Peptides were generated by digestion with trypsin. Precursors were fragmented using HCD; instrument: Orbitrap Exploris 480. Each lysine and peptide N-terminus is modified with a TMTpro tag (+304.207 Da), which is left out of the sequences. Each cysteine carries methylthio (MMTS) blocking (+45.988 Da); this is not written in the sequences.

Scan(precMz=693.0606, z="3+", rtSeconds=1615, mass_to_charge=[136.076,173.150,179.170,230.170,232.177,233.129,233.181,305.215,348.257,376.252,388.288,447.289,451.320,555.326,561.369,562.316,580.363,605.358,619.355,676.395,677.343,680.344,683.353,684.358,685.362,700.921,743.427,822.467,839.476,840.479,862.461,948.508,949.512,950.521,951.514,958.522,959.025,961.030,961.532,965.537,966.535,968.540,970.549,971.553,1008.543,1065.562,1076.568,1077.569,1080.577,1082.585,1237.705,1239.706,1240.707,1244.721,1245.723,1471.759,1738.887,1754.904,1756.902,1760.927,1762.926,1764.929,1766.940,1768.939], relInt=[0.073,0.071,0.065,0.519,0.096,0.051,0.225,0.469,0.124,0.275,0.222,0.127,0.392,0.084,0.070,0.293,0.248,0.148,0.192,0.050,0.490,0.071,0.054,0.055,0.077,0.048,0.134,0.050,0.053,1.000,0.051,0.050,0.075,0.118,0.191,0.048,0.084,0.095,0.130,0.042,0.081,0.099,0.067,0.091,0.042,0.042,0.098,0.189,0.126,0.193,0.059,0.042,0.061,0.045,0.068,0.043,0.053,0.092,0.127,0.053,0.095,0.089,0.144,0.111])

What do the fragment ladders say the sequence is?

The precursor's neutral mass is 2076.160 Da, given m/z 693.0606 and charge 3+.

The y ladder begins at 19.018 (water plus a proton) and is read from the C-terminus:
y1 451.320: +432.302 = K(+304.21)
y2 580.363: +129.043 = E
y3 743.427: +163.064 = Y
y4 840.479: +97.052 = P
y5 968.540: +128.061 = Q
Remainder from the last y ion to MH+: 1108.63 = an unresolved gap

The b ions, taken from the N-terminus, build up from a proton (1.007):
b1 376.252: +375.245 = A with the terminal +304.21
b2 447.289: +71.037 = A
b3 562.316: +115.027 = D
b4 677.343: +115.027 = D
b6 1237.705: +560.362 = perhaps K(+304.21) + Q (order unknown)

Between the cleavages of b 677.343 and y 968.540, by the precursor mass: 432.29 = K(+304.21)

Matched to AADDKQPYEK, 2076.167 Da calc.

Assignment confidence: 99%
Assignments:
* 136.08 = Y immonium
* 305.22 = intact tag
* 348.26 = a1
* 376.25 = b1
* 447.29 = b2
* 451.32 = y1
* 555.33 = b5^2
* 561.37 = int KQ
* 562.32 = b3
* 580.36 = y2
* 619.36 = b6^2
* 676.40 = int DKQ
* 677.34 = b4
* 700.92 = y6^2
* 743.43 = y3
* 822.47 = y4-18
* 840.48 = y4
* 950.52 = y5-18
* 951.51 = y5-17
* 968.54 = y5
* 1237.71 = b6